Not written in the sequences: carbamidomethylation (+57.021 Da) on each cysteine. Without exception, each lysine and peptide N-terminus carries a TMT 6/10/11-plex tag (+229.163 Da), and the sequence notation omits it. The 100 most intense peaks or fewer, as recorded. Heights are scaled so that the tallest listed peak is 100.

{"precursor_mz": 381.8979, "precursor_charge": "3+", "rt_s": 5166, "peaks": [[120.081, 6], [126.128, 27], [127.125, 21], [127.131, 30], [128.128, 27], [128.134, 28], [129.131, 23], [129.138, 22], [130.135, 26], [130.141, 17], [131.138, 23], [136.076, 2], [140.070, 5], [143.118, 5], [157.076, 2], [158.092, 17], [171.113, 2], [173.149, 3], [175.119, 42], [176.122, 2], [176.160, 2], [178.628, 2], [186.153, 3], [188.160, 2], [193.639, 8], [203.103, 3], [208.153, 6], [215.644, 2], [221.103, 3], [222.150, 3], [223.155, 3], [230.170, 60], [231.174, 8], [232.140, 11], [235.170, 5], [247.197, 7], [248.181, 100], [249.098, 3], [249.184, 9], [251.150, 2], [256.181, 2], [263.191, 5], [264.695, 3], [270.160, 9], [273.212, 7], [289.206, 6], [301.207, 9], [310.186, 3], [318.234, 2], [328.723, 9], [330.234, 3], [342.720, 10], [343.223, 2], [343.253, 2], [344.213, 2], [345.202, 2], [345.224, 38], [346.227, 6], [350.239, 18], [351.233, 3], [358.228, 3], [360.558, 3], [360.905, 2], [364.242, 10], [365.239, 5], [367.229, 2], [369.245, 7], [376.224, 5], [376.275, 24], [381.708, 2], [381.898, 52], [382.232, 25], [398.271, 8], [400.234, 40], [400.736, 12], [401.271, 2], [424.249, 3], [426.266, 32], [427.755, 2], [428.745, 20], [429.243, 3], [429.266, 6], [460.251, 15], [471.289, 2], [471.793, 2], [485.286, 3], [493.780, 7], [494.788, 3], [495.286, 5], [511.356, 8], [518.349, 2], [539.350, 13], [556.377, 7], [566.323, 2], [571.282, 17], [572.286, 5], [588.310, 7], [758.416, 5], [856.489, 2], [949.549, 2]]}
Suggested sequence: RGLQDGLR
P(correct): 0.99
Lower-ranked matches: nothing close
Modifications: only the fixed ones; Calculated mass: 1142.6723 Da; Share of listed intensity explained: 64%; Bond coverage: 7 of 7; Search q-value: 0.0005; Protein match: Guanine nucleotide-binding protein-like 1 (GNL1, P36915); Location: 24-31; Protein's organism: Homo sapiens; Precursor neutral mass: 1142.672 Da
What each peak is:
  230.170 intact tag
  381.898 prec+++
  175.119 y1
  400.234 b5++
  345.224 y3
  426.266 b2-NH3
  127.131 reporter ion
  128.134 reporter ion
  126.128 reporter ion
  128.128 reporter ion
  130.135 reporter ion
  382.232 prec+++ iso1
  129.131 reporter ion
  131.138 reporter ion
  129.138 reporter ion
  127.125 reporter ion
  428.745 b6++
  130.141 reporter ion
  158.092 y1-NH3
  571.282 y5-NH3
  460.251 y4
  539.350 b3-NH3
  400.736 b5++ iso1
  342.720 b4++
  193.639 b1++
  231.174 intact tag iso1
  588.310 y5
  556.377 b3
  346.227 y3 iso1
  376.224 prec-NH3+++
  758.416 y7
  572.286 y5-NH3 iso1
  222.150 b2++
  429.243 b6++ iso1
  485.286 b7++
  176.122 y1 iso1
  343.223 b4++ iso1
  856.489 b6

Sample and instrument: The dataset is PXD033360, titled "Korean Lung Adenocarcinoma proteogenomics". Species of origin: Homo sapiens. Digestion was done with trypsin. The instrument in this experiment was Q Exactive; ions were fragmented by HCD.